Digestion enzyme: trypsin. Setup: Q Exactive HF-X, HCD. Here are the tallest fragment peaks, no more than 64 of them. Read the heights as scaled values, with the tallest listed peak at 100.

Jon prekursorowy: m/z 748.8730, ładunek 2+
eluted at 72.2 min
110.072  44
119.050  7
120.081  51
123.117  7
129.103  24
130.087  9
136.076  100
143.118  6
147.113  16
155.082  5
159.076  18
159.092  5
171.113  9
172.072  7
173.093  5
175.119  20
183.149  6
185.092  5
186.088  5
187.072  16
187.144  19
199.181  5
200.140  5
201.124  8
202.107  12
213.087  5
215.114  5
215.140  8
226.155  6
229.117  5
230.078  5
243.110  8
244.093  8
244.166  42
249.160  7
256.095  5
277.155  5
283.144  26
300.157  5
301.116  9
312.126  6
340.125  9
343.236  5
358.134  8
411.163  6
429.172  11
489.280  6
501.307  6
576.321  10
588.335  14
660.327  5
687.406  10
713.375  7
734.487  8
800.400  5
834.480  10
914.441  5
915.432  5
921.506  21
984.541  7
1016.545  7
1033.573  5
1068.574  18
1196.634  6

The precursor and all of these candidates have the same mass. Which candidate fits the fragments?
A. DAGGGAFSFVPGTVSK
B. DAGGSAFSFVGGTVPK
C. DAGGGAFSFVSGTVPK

Selected: C, DAGGGAFSFVSGTVPK. The number of matched b and y ions is 12 for A, 8 for B and 15 for C.

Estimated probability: 99%
Marked peaks: 120.081 (F immonium) | 129.103 (y1-H2O) | 130.087 (y1-NH3) | 147.113 (y1) | 159.076 (a2) | 172.072 (int GGG) | 186.088 (int AGG) | 187.072 (b2) | 226.155 (y2-H2O) | 243.110 (int AGGG) | 244.093 (b3) | 244.166 (y2) | 301.116 (b4) | 340.125 (b5-H2O) | 343.236 (y3) | 358.134 (b5) | 411.163 (b6-H2O) | 429.172 (b6) | 501.307 (y5) | 588.335 (y6) | 687.406 (y7) | 834.480 (y8) | 921.506 (y9) | 1068.574 (y10) | 1196.634 (y12)